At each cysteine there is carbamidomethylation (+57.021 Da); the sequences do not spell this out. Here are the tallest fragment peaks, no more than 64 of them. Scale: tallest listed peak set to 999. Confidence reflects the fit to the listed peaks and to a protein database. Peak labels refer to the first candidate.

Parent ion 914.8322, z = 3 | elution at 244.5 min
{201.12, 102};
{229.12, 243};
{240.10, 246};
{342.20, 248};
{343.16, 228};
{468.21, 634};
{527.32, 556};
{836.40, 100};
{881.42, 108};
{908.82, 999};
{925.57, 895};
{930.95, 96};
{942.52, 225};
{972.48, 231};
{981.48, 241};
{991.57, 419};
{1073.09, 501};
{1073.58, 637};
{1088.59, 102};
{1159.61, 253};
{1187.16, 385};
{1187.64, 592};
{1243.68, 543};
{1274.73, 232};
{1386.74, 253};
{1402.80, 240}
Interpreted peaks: 908.82 -> p-H2O^3+, 468.21 -> b4-NH3, 527.32 -> y5, 1243.68 -> y21^2+, 1073.09 -> y18^2+, 991.57 -> y17^2+, 1187.16 -> y20^2+, 1386.74 -> b11, 342.20 -> y7^2+, 240.10 -> b2-NH3, 229.12 -> internal-LD
Rank 1: QQLDLYVCLRPVLWFQGVPSPVK (prob. 0.90)
PTMs: only the fixed ones; Molecular formula: C129H200N32O32S; Precursor error: +0.7 ppm; Intensity explained: 54%; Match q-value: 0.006; Protein: Isocitrate dehydrogenase [NADP] (icd, Q88FS2); Position in protein: 122-144; Protein's organism: Pseudomonas putida; Stretches of unproven order: D4-L5, V7-P11, V12-Q16, G17-V18, P19-K23

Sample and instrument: The biological material was derived from Pseudomonas putida KT2440. Sample conditions: strain: PaW85 (KT2440 isogenic); material: whole cells; genotype: rluA deletion; medium: M9 glucose + casamino acids; time: mid-log phase. Protein cleavage by trypsin. Mass spectrometer used: LTQ Orbitrap XL.